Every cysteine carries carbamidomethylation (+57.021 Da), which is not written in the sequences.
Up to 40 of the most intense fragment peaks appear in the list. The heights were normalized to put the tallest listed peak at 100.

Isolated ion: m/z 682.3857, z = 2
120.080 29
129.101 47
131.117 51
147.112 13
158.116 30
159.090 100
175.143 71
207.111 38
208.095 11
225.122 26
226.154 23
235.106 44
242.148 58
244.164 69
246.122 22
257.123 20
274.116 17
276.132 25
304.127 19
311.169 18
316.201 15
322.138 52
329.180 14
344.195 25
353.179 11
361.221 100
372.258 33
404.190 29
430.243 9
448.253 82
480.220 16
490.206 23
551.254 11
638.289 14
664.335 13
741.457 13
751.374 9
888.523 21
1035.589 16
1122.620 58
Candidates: {"LQSFFQQIKPK": "almost certain, 99%"}
Mods: none
Molecular formula: C65H102N16O16
Calculated mass: 1362.7660 Da
Matched intensity: 38%
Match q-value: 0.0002
Organism: Flavobacterium johnsoniae
Order not fixed by the main ion series: L1-Q2, Q7-I8
Marked peaks:
ion	m/z
y1	147.112
y2	244.164
y3	372.258
y6	741.457
y7	888.523
y8	1035.589
y9	1122.620
b2	242.148
b3	329.180
b6	751.374
y1-H2O	129.101
y2-H2O	226.154
b2-NH3	225.122
b3-H2O	311.169
internal FQQ	404.190
internal FFQQ	551.254
Imm-F	120.080

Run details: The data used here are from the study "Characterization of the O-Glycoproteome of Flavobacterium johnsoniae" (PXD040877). organism=Flavobacterium johnsoniae UW101. Recorded for this sample: strain: UW101; material: soluble fraction; extract: SDS-PAGE gel bands, trypsin digest. Protease for the digest: trypsin. Source instrument: Orbitrap Fusion Lumos.